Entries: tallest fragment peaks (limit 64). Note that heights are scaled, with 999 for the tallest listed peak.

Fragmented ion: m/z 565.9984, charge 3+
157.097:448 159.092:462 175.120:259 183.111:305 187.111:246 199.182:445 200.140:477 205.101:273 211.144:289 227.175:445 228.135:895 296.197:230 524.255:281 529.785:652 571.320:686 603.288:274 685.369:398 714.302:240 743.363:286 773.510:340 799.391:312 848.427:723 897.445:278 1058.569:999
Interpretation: LNILLAPIYSVQHSK
Match confidence: probable
Elemental formula: C79H130N20O21
Precursor error: +0.8 ppm
Matched intensity: 52%
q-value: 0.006
Measured neutral mass: 1694.973 Da
Residues whose order the peaks leave open: L1-N2, I3-A6, P7-I8, S10-K15
Fragment ions:
* 685.369 = y6
* 848.427 = y7
* 1058.569 = y9
* 529.785 = y9^2
* 228.135 = b2
* 200.140 = a2
* 199.182 = internal-IL-CO
* 211.144 = internal-PI
* 227.175 = internal-IL

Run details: Taxon: Mus musculus. Peptides were generated by digestion with trypsin. Data were collected with HCD fragmentation on Orbitrap Exploris 480.